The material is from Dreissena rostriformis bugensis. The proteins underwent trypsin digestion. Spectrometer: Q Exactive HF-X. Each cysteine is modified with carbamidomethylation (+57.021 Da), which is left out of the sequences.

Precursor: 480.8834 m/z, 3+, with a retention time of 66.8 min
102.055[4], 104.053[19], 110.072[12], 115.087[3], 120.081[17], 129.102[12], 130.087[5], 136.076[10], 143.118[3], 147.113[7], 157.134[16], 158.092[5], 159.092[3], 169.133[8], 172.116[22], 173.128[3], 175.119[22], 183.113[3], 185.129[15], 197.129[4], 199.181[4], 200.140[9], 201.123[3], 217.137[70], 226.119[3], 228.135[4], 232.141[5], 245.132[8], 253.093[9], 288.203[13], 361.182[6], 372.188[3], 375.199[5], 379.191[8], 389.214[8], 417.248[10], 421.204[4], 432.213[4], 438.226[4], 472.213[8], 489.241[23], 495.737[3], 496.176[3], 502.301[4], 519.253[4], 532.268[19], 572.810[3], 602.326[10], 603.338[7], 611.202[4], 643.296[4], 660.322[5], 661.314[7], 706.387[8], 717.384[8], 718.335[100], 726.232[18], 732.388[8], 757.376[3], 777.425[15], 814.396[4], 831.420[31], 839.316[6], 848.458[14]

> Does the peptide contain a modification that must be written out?
None.

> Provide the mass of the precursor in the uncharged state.
Computed: 1439.628 Da. Method: (m/z − 1.00728) × 3.

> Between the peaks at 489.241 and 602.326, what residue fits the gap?
With a residue mass of 113.084, leucine or isoleucine (L/I) matches the gap of 113.085.

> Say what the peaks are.
ion	m/z
y1	175.119
y3	375.199
y4	489.241
y5	602.326
b2	253.093
b5	496.176
b6	611.202
b7	726.232
b8	839.316
y1-NH3	158.092
y4-NH3	472.213
imm(E)	102.055
imm(H)	110.072

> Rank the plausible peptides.
DHDGADDLLNAER - 0.99

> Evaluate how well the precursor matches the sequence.
The deviation from the calculated m/z of 480.8832 is +0.5 ppm.